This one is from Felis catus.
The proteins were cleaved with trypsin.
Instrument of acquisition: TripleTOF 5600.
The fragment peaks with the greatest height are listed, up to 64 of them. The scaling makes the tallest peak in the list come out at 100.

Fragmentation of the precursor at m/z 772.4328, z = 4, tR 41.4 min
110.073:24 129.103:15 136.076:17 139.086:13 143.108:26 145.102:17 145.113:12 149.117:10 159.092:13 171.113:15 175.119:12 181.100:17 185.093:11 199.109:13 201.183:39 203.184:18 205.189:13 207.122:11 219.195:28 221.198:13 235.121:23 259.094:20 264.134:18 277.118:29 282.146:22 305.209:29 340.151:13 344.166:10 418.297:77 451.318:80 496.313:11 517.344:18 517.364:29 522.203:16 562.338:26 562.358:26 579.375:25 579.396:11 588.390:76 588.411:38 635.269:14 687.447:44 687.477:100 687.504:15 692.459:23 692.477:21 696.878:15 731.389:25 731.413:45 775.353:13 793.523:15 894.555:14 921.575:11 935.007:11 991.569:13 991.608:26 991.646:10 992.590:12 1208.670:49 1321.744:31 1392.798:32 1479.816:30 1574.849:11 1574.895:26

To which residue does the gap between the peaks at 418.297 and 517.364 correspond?
The residue matching the gap of 99.067 is valine (V), residue mass 99.068.

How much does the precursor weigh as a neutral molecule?
Result 3085.702 Da; calc: (m/z − 1.00728) × 4.

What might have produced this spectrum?
[iTRAQ8plex]-LVAVPHGNDIASLFELDPTTLQK[iTRAQ8plex]
How sure: very high, 99%
Other possibilities: none

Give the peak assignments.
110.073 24 imm H
129.103 15 unassigned
136.076 17 unassigned
139.086 13 unassigned
143.108 26 unassigned
145.102 17 unassigned
145.113 12 unassigned
149.117 10 unassigned
159.092 13 unassigned
171.113 15 unassigned
175.119 12 unassigned
181.100 17 unassigned
185.093 11 unassigned
199.109 13 unassigned
201.183 39 unassigned
203.184 18 unassigned
205.189 13 unassigned
207.122 11 unassigned
219.195 28 unassigned
221.198 13 unassigned
235.121 23 unassigned
259.094 20 unassigned
264.134 18 unassigned
277.118 29 unassigned
282.146 22 unassigned
305.209 29 unassigned
340.151 13 unassigned
344.166 10 unassigned
418.297 77 b1
451.318 80 y1
496.313 11 y6²⁺
517.344 18 unassigned
517.364 29 b2
522.203 16 unassigned
562.338 26 unassigned
562.358 26 y2-NH3
579.375 25 y2
579.396 11 unassigned
588.390 76 unassigned
588.411 38 unassigned
635.269 14 unassigned
687.447 44 unassigned
687.477 100 b4
687.504 15 unassigned
692.459 23 y3
692.477 21 unassigned
696.878 15 unassigned
731.389 25 unassigned
731.413 45 b12-NH3²⁺
775.353 13 unassigned
793.523 15 unassigned
894.555 14 y5
921.575 11 b6
935.007 11 unassigned
991.569 13 unassigned
991.608 26 y6
991.646 10 unassigned
992.590 12 unassigned
1208.670 49 unassigned
1321.744 31 unassigned
1392.798 32 unassigned
1479.816 30 unassigned
1574.849 11 unassigned
1574.895 26 b13-NH3

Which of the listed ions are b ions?
b1, b2, b4 and b6.

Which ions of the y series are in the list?
y1, y2, y3, y5 and y6.

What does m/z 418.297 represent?
The peak at m/z 418.297 comes from b1, that is, the first residue (L), charge 1+.